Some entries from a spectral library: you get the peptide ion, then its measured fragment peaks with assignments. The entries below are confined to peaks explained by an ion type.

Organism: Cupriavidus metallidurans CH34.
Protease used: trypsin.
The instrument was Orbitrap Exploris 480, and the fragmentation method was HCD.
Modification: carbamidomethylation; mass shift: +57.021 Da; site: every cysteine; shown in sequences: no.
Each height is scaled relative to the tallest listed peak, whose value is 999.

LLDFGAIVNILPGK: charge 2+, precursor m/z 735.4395
155.082 58 int(PG)
157.134 51 int(AI-28)
183.150 93 int(LP-28)
185.128 62 int(AI)
199.180 657 a2
204.134 181 y2
211.144 65 int(LP)
214.119 103 int(VN)
227.175 300 b2
228.135 79 int(NI)
229.117 57 int(LD)
235.107 154 int(DF-28)
242.150 61 int(GAI)
263.102 60 int(DF)
268.166 47 int(LPG)
276.133 70 int(FGA)
283.176 82 y3-18
301.187 999 y3
320.123 168 int(DFG)
327.203 176 int(IVN)
341.217 105 int(NIL)
342.202 328 b3
391.160 159 int(DFGA)
414.269 211 y4
440.286 94 int(IVNI)
617.330 78 b6
641.394 70 y6
740.467 107 y7
853.549 69 y8
924.586 52 y9
943.520 49 b9
981.605 126 y10
1128.690 44 y11
1243.709 86 y12
Posterior probability: 99%

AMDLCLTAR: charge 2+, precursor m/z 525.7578
133.043 98 immonium C(cam)
145.097 78 int(TA-28)
155.081 60 int(TA-18)
158.093 72 y1-17
173.092 87 int(TA)
175.090 796 a2
175.119 356 y1
203.085 301 b2
246.127 78 int(LC-28)
246.156 75 y2
247.074 186 int(MD)
274.123 68 int(LC)
318.112 371 b3
347.203 179 y3
389.147 88 int(DLC)
460.288 285 y4
603.288 57 y5-17
620.317 630 y5
733.401 430 y6
831.410 60 y7-17
848.429 999 y7
979.473 52 y8
Posterior probability: 99%

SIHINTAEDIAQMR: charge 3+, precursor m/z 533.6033
157.133 48 int(IA-28)
158.092 98 y1-17
173.092 68 int(TA)
173.128 95 a2
175.119 427 y1
185.128 58 int(IA)
200.103 110 int(AQ)
201.123 195 b2
216.098 49 int(NT)
223.156 46 int(IH-28)
227.066 71 int(ED-18)
245.076 76 int(ED)
251.149 102 int(IH)
289.132 156 y2-17
306.158 202 y2
320.171 92 b3-18
324.678 76 b6-18^2+
333.682 70 b6^2+
338.182 440 b3
365.192 44 int(HIN)
417.189 91 y3-17
423.269 48 a4
434.217 271 y3
451.266 198 b4
488.225 80 y4-17
505.254 999 y4
565.308 156 b5
618.338 311 y5
648.347 214 b6-18
666.356 217 b6
719.386 792 b7-18
733.366 411 y6
737.400 86 b7
844.396 77 y7-18
848.429 720 b8-18
862.410 335 y7
981.462 219 b9
Posterior probability: 99%

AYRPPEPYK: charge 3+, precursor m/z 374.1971
129.102 999 y1-18
130.086 347 y1-17
136.076 757 immonium Y
147.113 412 y1
207.113 295 a2
235.627 319 b4-18^2+
284.160 81 b5-18^2+
292.168 67 y2-18
310.177 125 y2
391.210 124 b3
407.230 175 y3
443.743 56 y7^2+
470.247 243 b4-18
480.257 125 int(RPPE)
525.275 57 y8^2+
Posterior probability: 99%

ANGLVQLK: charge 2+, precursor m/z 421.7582
101.071 147 immonium Q
129.102 678 y1-18
130.086 710 y1-17
147.113 999 y1
186.088 133 b2
226.082 67 b3-17
243.108 185 b3
260.196 115 y2
388.255 274 y3
Posterior probability: 90%